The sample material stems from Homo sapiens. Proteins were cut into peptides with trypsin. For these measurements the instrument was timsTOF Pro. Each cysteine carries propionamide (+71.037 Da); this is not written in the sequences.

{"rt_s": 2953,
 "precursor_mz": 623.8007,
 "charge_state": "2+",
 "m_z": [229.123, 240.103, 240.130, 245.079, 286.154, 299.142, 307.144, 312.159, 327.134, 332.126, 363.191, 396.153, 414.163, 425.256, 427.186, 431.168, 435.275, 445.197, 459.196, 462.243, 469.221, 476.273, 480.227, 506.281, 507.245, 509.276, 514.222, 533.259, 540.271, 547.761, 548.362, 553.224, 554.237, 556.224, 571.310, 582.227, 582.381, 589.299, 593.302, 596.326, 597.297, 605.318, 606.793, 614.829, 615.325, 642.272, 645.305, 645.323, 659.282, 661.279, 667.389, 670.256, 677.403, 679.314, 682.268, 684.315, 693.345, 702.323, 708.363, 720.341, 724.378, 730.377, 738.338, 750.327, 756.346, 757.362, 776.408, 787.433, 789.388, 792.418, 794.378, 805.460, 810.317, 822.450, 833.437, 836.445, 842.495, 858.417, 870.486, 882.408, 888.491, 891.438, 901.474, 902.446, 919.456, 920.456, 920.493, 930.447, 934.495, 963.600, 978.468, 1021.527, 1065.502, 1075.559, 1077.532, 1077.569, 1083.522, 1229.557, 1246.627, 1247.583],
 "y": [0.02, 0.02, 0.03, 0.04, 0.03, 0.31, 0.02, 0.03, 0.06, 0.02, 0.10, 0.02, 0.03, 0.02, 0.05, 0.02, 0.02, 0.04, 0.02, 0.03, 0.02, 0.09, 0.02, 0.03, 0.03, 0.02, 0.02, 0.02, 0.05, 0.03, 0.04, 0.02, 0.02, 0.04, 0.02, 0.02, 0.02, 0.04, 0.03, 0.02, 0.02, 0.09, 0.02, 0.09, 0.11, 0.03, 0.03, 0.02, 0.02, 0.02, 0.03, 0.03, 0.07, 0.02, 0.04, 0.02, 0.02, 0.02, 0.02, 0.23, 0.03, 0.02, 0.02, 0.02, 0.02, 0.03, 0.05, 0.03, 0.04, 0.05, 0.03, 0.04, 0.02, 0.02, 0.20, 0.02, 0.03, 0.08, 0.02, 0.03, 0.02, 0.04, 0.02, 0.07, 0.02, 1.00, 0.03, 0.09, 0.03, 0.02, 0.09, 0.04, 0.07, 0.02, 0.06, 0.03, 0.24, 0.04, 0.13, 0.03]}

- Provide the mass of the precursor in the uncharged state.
  The calculation (m/z − 1.00728) × 2 returns 1245.587 Da.

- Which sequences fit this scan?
  YYSLDELSEK, probability 99%

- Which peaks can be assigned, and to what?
  245.079  int. DE
299.142  a2
327.134  b2
363.191  y3
396.153  b3-H2O
414.163  b3
445.197  int. SLDE
476.273  y4
533.259  y9-H2O++
605.318  y5
642.272  b5
702.323  y6-H2O
720.341  y6
833.437  y7
902.446  y8-H2O
920.456  y8
1065.502  y9-H2O
1083.522  y9

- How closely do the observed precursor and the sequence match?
  A theoretical m/z of 623.7955 puts the error at +8.3 ppm.

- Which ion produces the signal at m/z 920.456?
  m/z 920.456 is assigned as y8, that is, the last 8 residues (SLDELSEK), charge 1+.

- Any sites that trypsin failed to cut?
  No site was missed.